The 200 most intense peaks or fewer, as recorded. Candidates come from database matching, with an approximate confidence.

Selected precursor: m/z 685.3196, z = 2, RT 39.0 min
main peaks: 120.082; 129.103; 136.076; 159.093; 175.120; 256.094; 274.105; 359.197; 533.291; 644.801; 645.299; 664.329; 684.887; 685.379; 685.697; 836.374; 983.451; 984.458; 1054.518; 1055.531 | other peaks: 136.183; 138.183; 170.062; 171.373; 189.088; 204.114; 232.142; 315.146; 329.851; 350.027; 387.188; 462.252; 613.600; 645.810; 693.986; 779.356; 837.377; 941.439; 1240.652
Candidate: DTGLFGDMAMVGR
Confidence: 0.99
Elemental formula: C57H92N16O19S2
Monoisotopic mass: 1368.6166 Da
Precursor error: +5.9 ppm
Share of listed intensity explained: 54%
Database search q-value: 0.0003
Protein: UPF0173 metal-dependent hydrolase SAMN02745219_00930 (SAMN02745219_00930, A0A1M6DIU6)
Measured neutral mass: 1368.625 Da
Order not fixed by the main ion series: D1-G3, M10-V11
Peak annotations:
120.082 → immonium F
175.120 → y1
189.088 → a2
232.142 → y2
256.094 → b3-H2O
274.105 → b3
359.197 → a4
387.188 → b4
462.252 → y4
533.291 → y5
664.329 → y6
779.356 → y7
836.374 → y8
837.377 → y8 M+1
983.451 → y9
984.458 → y9 M+1

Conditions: Origin (species): Desulfofundulus sp. TPOSR. Recorded for this sample: strain: TPOSR (DSM 110707); genome: GCF_011393055.1; material: cells; treatment: lactate (20 mM) as electron donor; time: mid-exponential phase. The protease here was trypsin. Setup: Orbitrap Exploris 480, HCD.